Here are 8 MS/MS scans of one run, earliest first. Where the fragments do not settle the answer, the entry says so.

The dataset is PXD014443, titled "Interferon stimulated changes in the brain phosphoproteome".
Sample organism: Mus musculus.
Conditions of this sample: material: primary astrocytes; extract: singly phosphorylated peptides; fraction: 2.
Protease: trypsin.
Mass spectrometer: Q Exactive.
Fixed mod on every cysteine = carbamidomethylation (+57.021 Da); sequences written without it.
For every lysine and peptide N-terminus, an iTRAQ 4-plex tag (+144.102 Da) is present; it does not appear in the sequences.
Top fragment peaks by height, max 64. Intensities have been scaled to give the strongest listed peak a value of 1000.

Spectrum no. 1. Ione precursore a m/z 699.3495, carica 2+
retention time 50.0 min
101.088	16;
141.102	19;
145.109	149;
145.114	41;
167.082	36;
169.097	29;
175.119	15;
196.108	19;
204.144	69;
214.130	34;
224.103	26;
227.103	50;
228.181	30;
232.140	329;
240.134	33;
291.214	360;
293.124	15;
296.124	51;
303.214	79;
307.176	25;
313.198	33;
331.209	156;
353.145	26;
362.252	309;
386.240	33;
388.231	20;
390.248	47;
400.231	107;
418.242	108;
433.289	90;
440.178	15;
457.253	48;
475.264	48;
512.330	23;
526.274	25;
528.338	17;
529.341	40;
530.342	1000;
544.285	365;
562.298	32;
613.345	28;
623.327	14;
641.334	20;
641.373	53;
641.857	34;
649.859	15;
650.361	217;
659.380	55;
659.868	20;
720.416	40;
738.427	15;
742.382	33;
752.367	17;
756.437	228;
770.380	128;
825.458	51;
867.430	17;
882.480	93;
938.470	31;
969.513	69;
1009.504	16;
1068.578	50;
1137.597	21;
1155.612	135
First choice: SVSGS(ph)PEPAAK - 99%
Error: +0.1 ppm | Bond coverage: 10 of 10 | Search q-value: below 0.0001 | Source protein: Serine/arginine repetitive matrix protein 1 (Srrm1, Q52KI8) | Organism: Mus musculus | Order taken from the database: none
Peak assignments:
101.088	16 [?];
141.102	19 [internal PA-28];
145.109	149 [intact tag];
145.114	41 [?];
167.082	36 [?];
169.097	29 [internal PA];
175.119	15 [?];
196.108	19 [?];
204.144	69 [a1];
214.130	34 [?];
224.103	26 [?];
227.103	50 [internal PE];
228.181	30 [?];
232.140	329 [b1];
240.134	33 [internal PAA];
291.214	360 [y1];
293.124	15 [?];
296.124	51 [?];
303.214	79 [a2];
307.176	25 [?];
313.198	33 [b2-18];
331.209	156 [b2];
353.145	26 [?];
362.252	309 [y2];
386.240	33 [?];
388.231	20 [?];
390.248	47 [a3];
400.231	107 [b3-18];
418.242	108 [b3];
433.289	90 [y3];
440.178	15 [?];
457.253	48 [b4-18];
475.264	48 [b4];
512.330	23 [y4-18];
526.274	25 [?];
528.338	17 [?];
529.341	40 [?];
530.342	1000 [y4];
544.285	365 [b5-98];
562.298	32 [?];
613.345	28 [?];
623.327	14 [?];
641.334	20 [b6-98];
641.373	53 [y5-18];
641.857	34 [?];
649.859	15 [?];
650.361	217 [precursor-98(2+)];
659.380	55 [y5];
659.868	20 [?];
720.416	40 [?];
738.427	15 [y6-18];
742.382	33 [?];
752.367	17 [?];
756.437	228 [y6];
770.380	128 [b7-98];
825.458	51 [y7-98];
867.430	17 [b8-98];
882.480	93 [y8-98];
938.470	31 [b9-98];
969.513	69 [y9-98];
1009.504	16 [b10-98];
1068.578	50 [y10-98];
1137.597	21 [?];
1155.612	135 [?]

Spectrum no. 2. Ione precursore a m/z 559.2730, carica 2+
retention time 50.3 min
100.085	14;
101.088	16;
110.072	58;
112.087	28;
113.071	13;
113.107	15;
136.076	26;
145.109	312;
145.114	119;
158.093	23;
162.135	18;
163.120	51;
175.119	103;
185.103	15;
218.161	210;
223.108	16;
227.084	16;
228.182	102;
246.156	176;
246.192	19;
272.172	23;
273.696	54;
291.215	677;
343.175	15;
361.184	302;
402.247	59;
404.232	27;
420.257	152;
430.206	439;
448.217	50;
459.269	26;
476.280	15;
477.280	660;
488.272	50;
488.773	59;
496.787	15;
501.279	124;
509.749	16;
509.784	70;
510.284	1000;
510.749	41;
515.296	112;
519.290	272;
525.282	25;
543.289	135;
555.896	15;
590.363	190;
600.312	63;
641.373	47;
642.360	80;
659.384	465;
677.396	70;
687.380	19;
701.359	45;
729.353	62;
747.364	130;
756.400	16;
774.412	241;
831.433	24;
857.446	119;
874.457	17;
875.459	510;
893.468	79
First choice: TDS(ph)IGEK - 99%
Error: +0.6 ppm | Bond coverage: 6 of 6 | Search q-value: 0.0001 | Source protein: Protein MON2 homolog (Mon2, Q80TL7) | Organism: Mus musculus | Order taken from the database: none
Peak assignments:
100.085	14 [?];
101.088	16 [?];
110.072	58 [?];
112.087	28 [?];
113.071	13 [?];
113.107	15 [?];
136.076	26 [?];
145.109	312 [intact tag];
145.114	119 [?];
158.093	23 [?];
162.135	18 [?];
163.120	51 [?];
175.119	103 [?];
185.103	15 [?];
218.161	210 [a1];
223.108	16 [?];
227.084	16 [?];
228.182	102 [?];
246.156	176 [b1];
246.192	19 [?];
272.172	23 [?];
273.696	54 [?];
291.215	677 [y1];
343.175	15 [b2-18];
361.184	302 [b2];
402.247	59 [y2-18];
404.232	27 [?];
420.257	152 [y2];
430.206	439 [b3-98];
448.217	50 [?];
459.269	26 [y3-18];
476.280	15 [?];
477.280	660 [y3];
488.272	50 [?];
488.773	59 [?];
496.787	15 [?];
501.279	124 [?];
509.749	16 [?];
509.784	70 [?];
510.284	1000 [precursor-98(2+)];
510.749	41 [?];
515.296	112 [?];
519.290	272 [?];
525.282	25 [?];
543.289	135 [b4-98];
555.896	15 [?];
590.363	190 [y4];
600.312	63 [b5-98];
641.373	47 [?];
642.360	80 [?];
659.384	465 [y5-98];
677.396	70 [?];
687.380	19 [?];
701.359	45 [?];
729.353	62 [b6-98];
747.364	130 [?];
756.400	16 [?];
774.412	241 [y6-98];
831.433	24 [?];
857.446	119 [?];
874.457	17 [?];
875.459	510 [?];
893.468	79 [?]

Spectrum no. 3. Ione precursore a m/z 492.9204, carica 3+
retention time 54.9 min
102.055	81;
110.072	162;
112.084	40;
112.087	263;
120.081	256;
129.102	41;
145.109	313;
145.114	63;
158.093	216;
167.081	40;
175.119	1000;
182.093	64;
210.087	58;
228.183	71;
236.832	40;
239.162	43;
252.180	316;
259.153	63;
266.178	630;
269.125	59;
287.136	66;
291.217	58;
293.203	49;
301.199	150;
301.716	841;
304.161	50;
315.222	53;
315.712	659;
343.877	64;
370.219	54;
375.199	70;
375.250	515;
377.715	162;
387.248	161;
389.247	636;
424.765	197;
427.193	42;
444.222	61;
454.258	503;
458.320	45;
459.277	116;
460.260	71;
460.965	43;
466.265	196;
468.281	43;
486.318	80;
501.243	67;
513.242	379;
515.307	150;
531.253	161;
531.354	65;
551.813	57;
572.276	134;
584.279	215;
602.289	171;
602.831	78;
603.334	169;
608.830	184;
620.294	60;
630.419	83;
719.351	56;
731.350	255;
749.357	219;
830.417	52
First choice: NKVFASS(ph)AER - 80%; or NKVFAS(ph)SAER - 20%
Source protein: Synaptosomal-associated protein 47 (Snap47, Q8R570) | Organism: Mus musculus
Peak assignments (top candidate):
102.055	81 [E immonium];
110.072	162 [?];
112.084	40 [?];
112.087	263 [R-17 immonium];
120.081	256 [F immonium];
129.102	41 [?];
145.109	313 [intact tag];
145.114	63 [?];
158.093	216 [y1-17];
167.081	40 [?];
175.119	1000 [y1];
182.093	64 [?];
210.087	58 [?];
228.183	71 [?];
236.832	40 [?];
239.162	43 [?];
252.180	316 [?];
259.153	63 [b1];
266.178	630 [b2(2+)];
269.125	59 [?];
287.136	66 [y2-17];
291.217	58 [?];
293.203	49 [?];
301.199	150 [?];
301.716	841 [?];
304.161	50 [y2];
315.222	53 [?];
315.712	659 [b3(2+)];
343.877	64 [?];
370.219	54 [?];
375.199	70 [y3];
375.250	515 [?];
377.715	162 [?];
387.248	161 [?];
389.247	636 [b4(2+)];
424.765	197 [b5(2+)];
427.193	42 [?];
444.222	61 [y4-98];
454.258	503 [?];
458.320	45 [?];
459.277	116 [b6-18(2+)];
460.260	71 [precursor-98(3+)];
460.965	43 [?];
466.265	196 [?];
468.281	43 [b6(2+)];
486.318	80 [?];
501.243	67 [?];
513.242	379 [?];
515.307	150 [?];
531.253	161 [y5-98];
531.354	65 [b2];
551.813	57 [?];
572.276	134 [?];
584.279	215 [?];
602.289	171 [y6-98];
602.831	78 [b9-98(2+)];
603.334	169 [?];
608.830	184 [?];
620.294	60 [?];
630.419	83 [b3];
719.351	56 [?];
731.350	255 [?];
749.357	219 [y7-98];
830.417	52 [?]

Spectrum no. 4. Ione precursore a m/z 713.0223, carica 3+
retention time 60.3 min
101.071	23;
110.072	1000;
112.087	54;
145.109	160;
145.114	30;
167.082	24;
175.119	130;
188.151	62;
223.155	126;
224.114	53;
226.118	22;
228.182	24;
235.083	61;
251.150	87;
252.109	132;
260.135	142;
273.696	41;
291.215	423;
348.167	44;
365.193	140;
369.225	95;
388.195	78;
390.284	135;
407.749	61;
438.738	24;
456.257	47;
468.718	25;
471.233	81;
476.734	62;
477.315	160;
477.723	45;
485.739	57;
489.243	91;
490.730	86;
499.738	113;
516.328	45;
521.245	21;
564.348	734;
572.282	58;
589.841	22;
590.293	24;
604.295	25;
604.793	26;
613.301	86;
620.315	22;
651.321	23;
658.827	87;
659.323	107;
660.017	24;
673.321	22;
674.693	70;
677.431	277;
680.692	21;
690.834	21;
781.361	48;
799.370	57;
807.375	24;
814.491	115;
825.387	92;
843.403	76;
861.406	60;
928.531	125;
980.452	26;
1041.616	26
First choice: DQTTS(ph)TTHINHISSVK - 60%; or DQTTST(ph)THINHISSVK - 15%; or DQTTSTT(ph)HINHISSVK - 15%
Source protein: Protein FAM171B (Fam171b, Q14CH0) | Organism: Mus musculus
Peak assignments (top candidate):
101.071	23 [Q immonium];
110.072	1000 [H immonium];
112.087	54 [?];
145.109	160 [intact tag];
145.114	30 [?];
167.082	24 [?];
175.119	130 [?];
188.151	62 [?];
223.155	126 [internal HI-28];
224.114	53 [internal NH-28];
226.118	22 [?];
228.182	24 [?];
235.083	61 [?];
251.150	87 [internal HI];
252.109	132 [internal NH];
260.135	142 [b1];
273.696	41 [?];
291.215	423 [y1];
348.167	44 [?];
365.193	140 [internal HIN];
369.225	95 [?];
388.195	78 [b2];
390.284	135 [y2];
407.749	61 [y6(2+)];
438.738	24 [?];
456.257	47 [y7-17(2+)];
468.718	25 [?];
471.233	81 [b3-18];
476.734	62 [?];
477.315	160 [y3];
477.723	45 [?];
485.739	57 [?];
489.243	91 [b3];
490.730	86 [?];
499.738	113 [b8-98(2+)];
516.328	45 [?];
521.245	21 [?];
564.348	734 [y4];
572.282	58 [b4-18];
589.841	22 [y9(2+)];
590.293	24 [b4];
604.295	25 [?];
604.793	26 [?];
613.301	86 [b10-98(2+)];
620.315	22 [?];
651.321	23 [?];
658.827	87 [?];
659.323	107 [?];
660.017	24 [?];
673.321	22 [?];
674.693	70 [?];
677.431	277 [y5];
680.692	21 [?];
690.834	21 [?];
781.361	48 [?];
799.370	57 [?];
807.375	24 [?];
814.491	115 [y6];
825.387	92 [?];
843.403	76 [?];
861.406	60 [b7-98];
928.531	125 [y7];
980.452	26 [?];
1041.616	26 [y8]

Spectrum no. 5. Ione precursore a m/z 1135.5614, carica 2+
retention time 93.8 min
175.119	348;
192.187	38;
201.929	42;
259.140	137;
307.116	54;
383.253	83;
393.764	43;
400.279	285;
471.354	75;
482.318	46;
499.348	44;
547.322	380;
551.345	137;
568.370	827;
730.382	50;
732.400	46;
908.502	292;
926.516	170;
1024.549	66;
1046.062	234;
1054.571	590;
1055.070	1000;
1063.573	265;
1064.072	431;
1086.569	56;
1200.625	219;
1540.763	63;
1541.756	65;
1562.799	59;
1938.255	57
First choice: VRVS(ph)PQDANSLM(ox)ANGTLTR - 65%; or VRVSPQDANS(ph)LM(ox)ANGTLTR - 25%
Peak assignments (top candidate):
175.119	348 [y1];
192.187	38 [?];
201.929	42 [?];
259.140	137 [y2-17];
307.116	54 [?];
383.253	83 [b2-17];
393.764	43 [?];
400.279	285 [b2];
471.354	75 [a3];
482.318	46 [b3-17];
499.348	44 [b3];
547.322	380 [y5];
551.345	137 [?];
568.370	827 [b4-98];
730.382	50 [?];
732.400	46 [y7];
908.502	292 [b7-98];
926.516	170 [?];
1024.549	66 [?];
1046.062	234 [?];
1054.571	590 [?];
1055.070	1000 [?];
1063.573	265 [?];
1064.072	431 [?];
1086.569	56 [precursor-98(2+)];
1200.625	219 [?];
1540.763	63 [y15-64];
1541.756	65 [y15-64 13C];
1562.799	59 [?];
1938.255	57 [?]

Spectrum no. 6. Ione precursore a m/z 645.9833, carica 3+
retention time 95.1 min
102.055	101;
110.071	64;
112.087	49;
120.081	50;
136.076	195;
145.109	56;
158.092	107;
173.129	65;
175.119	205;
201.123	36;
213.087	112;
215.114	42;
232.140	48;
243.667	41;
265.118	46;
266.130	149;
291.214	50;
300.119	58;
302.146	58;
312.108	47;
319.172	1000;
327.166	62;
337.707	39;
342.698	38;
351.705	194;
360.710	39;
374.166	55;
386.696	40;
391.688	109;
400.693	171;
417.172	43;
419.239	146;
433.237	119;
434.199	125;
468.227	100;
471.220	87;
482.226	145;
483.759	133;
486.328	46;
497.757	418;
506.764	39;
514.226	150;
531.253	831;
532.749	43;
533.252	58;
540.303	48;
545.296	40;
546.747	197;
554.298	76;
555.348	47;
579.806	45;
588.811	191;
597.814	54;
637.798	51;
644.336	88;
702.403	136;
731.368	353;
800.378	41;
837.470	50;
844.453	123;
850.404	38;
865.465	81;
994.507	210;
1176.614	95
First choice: S(ph)KSEYELSIPDSGR - 98%
Error: +2.6 ppm | Bond coverage: 11 of 13 | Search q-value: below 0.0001 | Source protein: Serine/threonine-protein kinase N2 (Pkn2, Q8BWW9) | Organism: Mus musculus | Order taken from the database: K2-E4
Peak assignments:
102.055	101 [E immonium];
110.071	64 [?];
112.087	49 [R-17 immonium];
120.081	50 [?];
136.076	195 [Y immonium];
145.109	56 [intact tag];
158.092	107 [y1-17];
173.129	65 [internal LS-28];
175.119	205 [y1];
201.123	36 [internal LS];
213.087	112 [internal PD];
215.114	42 [y2-17];
232.140	48 [y2];
243.667	41 [b2-98(2+)];
265.118	46 [?];
266.130	149 [y5(2+)];
291.214	50 [?];
300.119	58 [internal PDS];
302.146	58 [y3-17];
312.108	47 [b1];
319.172	1000 [y3];
327.166	62 [b3-18(2+)];
337.707	39 [?];
342.698	38 [?];
351.705	194 [b4-98(2+)];
360.710	39 [?];
374.166	55 [?];
386.696	40 [?];
391.688	109 [b4-18(2+)];
400.693	171 [b4(2+)];
417.172	43 [y4-17];
419.239	146 [?];
433.237	119 [b5-98(2+)];
434.199	125 [y4];
468.227	100 [?];
471.220	87 [?];
482.226	145 [b5(2+)];
483.759	133 [?];
486.328	46 [b2-98];
497.757	418 [b6-98(2+)];
506.764	39 [?];
514.226	150 [y5-17];
531.253	831 [y5];
532.749	43 [?];
533.252	58 [?];
540.303	48 [?];
545.296	40 [?];
546.747	197 [b6(2+)];
554.298	76 [b7-98(2+)];
555.348	47 [?];
579.806	45 [?];
588.811	191 [?];
597.814	54 [b8-98(2+)];
637.798	51 [b8-18(2+)];
644.336	88 [y6];
702.403	136 [b4-98];
731.368	353 [y7];
800.378	41 [b4];
837.470	50 [?];
844.453	123 [y8];
850.404	38 [?];
865.465	81 [b5-98];
994.507	210 [b6-98];
1176.614	95 [?]

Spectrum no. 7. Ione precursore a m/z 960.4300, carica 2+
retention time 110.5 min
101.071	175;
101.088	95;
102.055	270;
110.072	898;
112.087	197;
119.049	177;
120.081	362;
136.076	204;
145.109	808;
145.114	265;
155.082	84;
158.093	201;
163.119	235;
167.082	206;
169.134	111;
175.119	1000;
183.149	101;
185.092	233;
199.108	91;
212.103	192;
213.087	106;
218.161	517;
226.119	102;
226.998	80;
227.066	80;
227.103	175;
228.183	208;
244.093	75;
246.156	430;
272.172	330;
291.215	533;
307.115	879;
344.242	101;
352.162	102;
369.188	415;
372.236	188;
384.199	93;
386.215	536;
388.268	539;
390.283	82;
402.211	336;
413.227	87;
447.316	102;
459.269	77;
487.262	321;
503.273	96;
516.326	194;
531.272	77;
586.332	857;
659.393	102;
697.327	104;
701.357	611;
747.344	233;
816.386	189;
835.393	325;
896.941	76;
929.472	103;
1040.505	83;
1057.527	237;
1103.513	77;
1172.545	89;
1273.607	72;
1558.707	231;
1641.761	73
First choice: TSS(ph)FTDQLDDVTPNR - 90%; or TS(ph)SFTDQLDDVTPNR - 5%
Error: +1.2 ppm | Bond coverage: 11 of 14 | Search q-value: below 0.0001 | Source protein: Golgin subfamily A member 4 (Golga4, Q91VW5) | Organism: Mus musculus | Order taken from the database: S2-F4, P13-N14
Peak assignments (top candidate):
101.071	175 [Q immonium];
101.088	95 [?];
102.055	270 [?];
110.072	898 [?];
112.087	197 [R-17 immonium];
119.049	177 [?];
120.081	362 [F immonium];
136.076	204 [?];
145.109	808 [intact tag];
145.114	265 [?];
155.082	84 [?];
158.093	201 [y1-17];
163.119	235 [?];
167.082	206 [?];
169.134	111 [?];
175.119	1000 [y1];
183.149	101 [?];
185.092	233 [?];
199.108	91 [?];
212.103	192 [?];
213.087	106 [?];
218.161	517 [a1];
226.119	102 [?];
226.998	80 [?];
227.066	80 [?];
227.103	175 [?];
228.183	208 [?];
244.093	75 [?];
246.156	430 [b1];
272.172	330 [?];
291.215	533 [?];
307.115	879 [?];
344.242	101 [?];
352.162	102 [?];
369.188	415 [y3-17];
372.236	188 [?];
384.199	93 [?];
386.215	536 [y3];
388.268	539 [?];
390.283	82 [?];
402.211	336 [b3-98];
413.227	87 [?];
447.316	102 [?];
459.269	77 [?];
487.262	321 [y4];
503.273	96 [?];
516.326	194 [?];
531.272	77 [?];
586.332	857 [y5];
659.393	102 [?];
697.327	104 [?];
701.357	611 [y6];
747.344	233 [?];
816.386	189 [y7];
835.393	325 [?];
896.941	76 [?];
929.472	103 [y8];
1040.505	83 [y9-17];
1057.527	237 [y9];
1103.513	77 [?];
1172.545	89 [y10];
1273.607	72 [y11];
1558.707	231 [?];
1641.761	73 [?]

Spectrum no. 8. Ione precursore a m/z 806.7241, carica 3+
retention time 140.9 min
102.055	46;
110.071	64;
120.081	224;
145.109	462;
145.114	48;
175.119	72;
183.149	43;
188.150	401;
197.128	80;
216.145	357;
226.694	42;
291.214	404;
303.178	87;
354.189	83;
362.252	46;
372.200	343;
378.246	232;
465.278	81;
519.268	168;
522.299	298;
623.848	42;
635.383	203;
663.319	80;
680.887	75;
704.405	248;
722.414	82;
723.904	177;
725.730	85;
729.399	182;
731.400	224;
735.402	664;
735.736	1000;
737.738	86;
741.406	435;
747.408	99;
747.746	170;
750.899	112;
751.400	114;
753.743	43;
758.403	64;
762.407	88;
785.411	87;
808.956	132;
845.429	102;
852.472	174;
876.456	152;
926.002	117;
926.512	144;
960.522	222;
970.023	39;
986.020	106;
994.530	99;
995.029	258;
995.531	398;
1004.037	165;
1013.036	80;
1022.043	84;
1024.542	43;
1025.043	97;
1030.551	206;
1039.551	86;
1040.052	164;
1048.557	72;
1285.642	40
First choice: ASS(ph)FSGISILTRGDS(ph)IGSSK - 80%; or ASS(ph)FSGISILT(ph)RGDSIGSSK - 10%
Source protein: R3H domain-containing protein 2 (R3hdm2, Q80TM6) | Organism: Mus musculus
Peak assignments (top candidate):
102.055	46 [?];
110.071	64 [?];
120.081	224 [F immonium];
145.109	462 [intact tag];
145.114	48 [?];
175.119	72 [?];
183.149	43 [?];
188.150	401 [a1];
197.128	80 [?];
216.145	357 [b1];
226.694	42 [?];
291.214	404 [y1];
303.178	87 [b2];
354.189	83 [?];
362.252	46 [?];
372.200	343 [b3-98];
378.246	232 [y2];
465.278	81 [y3];
519.268	168 [b4-98];
522.299	298 [y4];
623.848	42 [y11-98(2+)];
635.383	203 [y5];
663.319	80 [b6-98];
680.887	75 [?];
704.405	248 [y6-98];
722.414	82 [?];
723.904	177 [y13-98(2+)];
725.730	85 [?];
729.399	182 [?];
731.400	224 [?];
735.402	664 [?];
735.736	1000 [?];
737.738	86 [?];
741.406	435 [?];
747.408	99 [?];
747.746	170 [?];
750.899	112 [?];
751.400	114 [?];
753.743	43 [?];
758.403	64 [?];
762.407	88 [?];
785.411	87 [?];
808.956	132 [y15-98(2+)];
845.429	102 [?];
852.472	174 [y16-98(2+)];
876.456	152 [y8-98];
926.002	117 [y17-98(2+)];
926.512	144 [y17-98(2+) 13C];
960.522	222 [?];
970.023	39 [?];
986.020	106 [?];
994.530	99 [?];
995.029	258 [?];
995.531	398 [?];
1004.037	165 [?];
1013.036	80 [?];
1022.043	84 [?];
1024.542	43 [?];
1025.043	97 [?];
1030.551	206 [?];
1039.551	86 [?];
1040.052	164 [?];
1048.557	72 [?];
1285.642	40 [?]